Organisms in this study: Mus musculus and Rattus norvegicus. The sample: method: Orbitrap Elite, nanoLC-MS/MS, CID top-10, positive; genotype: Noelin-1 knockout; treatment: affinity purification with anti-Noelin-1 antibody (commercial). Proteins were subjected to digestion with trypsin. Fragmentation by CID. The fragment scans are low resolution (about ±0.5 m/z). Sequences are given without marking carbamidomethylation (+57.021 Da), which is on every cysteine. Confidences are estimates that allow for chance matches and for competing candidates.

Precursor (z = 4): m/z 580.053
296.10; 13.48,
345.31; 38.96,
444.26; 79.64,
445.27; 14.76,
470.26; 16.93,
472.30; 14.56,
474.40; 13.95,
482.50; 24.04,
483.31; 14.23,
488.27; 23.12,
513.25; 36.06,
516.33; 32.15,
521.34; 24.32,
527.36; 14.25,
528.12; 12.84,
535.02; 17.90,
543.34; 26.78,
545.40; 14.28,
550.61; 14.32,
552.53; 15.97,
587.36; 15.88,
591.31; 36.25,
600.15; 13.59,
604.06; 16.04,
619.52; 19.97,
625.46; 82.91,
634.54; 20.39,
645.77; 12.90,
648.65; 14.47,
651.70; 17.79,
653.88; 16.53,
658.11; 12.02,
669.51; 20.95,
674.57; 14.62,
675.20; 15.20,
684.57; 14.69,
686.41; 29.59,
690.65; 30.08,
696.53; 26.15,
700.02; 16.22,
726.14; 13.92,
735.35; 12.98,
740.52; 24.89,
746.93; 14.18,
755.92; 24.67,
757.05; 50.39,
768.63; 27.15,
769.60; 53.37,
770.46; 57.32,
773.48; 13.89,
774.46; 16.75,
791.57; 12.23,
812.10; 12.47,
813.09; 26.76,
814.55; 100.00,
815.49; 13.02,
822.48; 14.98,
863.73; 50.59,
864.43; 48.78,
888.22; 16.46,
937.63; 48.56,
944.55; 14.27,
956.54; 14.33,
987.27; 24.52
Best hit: TEQYVELHKGEVVDVM[+15.9949]VIGR
Posterior probability: 98%
Also possible: none
Mods: oxidation on M16; Theoretical neutral mass: 2316.1784 Da; Measured neutral mass: 2316.183 Da; Stretches of unproven order: T1-E11, I18-R20
Ions assigned:
| m/z | ion |
|---|---|
| 345.31 | y3 |
| 444.26 | y4 |
| 445.27 | y4 isotope |
| 591.31 | y5 |
| 625.46 | b16+++ |
| 658.11 | b11++ |
| 690.65 | y6 |
| 757.05 | b13++ |
| 814.55 | b14++ |
| 864.43 | b15++ |
| 937.63 | b16++ |
| 987.27 | b17++ |